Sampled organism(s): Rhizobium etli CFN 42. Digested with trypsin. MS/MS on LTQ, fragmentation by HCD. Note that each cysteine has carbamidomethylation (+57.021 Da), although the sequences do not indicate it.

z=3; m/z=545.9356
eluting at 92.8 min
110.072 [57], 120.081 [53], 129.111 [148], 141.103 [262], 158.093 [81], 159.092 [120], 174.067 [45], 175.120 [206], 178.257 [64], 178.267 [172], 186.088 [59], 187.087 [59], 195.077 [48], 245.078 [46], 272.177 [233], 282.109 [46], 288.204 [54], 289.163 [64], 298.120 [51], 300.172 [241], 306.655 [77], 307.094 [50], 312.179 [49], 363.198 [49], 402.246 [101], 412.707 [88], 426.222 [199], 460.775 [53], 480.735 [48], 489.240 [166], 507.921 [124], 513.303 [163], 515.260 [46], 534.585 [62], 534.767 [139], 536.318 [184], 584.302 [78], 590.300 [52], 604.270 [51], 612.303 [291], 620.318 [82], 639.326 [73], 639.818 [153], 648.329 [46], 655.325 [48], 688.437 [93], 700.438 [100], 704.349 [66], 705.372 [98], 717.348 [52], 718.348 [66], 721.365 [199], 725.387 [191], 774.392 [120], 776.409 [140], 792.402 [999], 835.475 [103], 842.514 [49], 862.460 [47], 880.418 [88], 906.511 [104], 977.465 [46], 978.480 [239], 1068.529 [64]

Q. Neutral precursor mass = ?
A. Using (m/z − 1.00728) × 3, the mass is 1634.785 Da.

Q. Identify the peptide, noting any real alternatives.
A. NPEQVDEVLWHNR
ID confidence: confident

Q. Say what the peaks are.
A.
175.120: y1
289.163: y2
426.222: y3
612.303: y4
306.655: y4++
725.387: y5
363.198: y5++
1068.529: y8
534.767: y8++
584.302: y9++
648.329: y10++
507.921: y12+++
158.093: y1-NH3
639.326: y10-H2O++
639.818: y10-NH3++
195.077: b2-NH3
110.072: H immonium
159.092: W immonium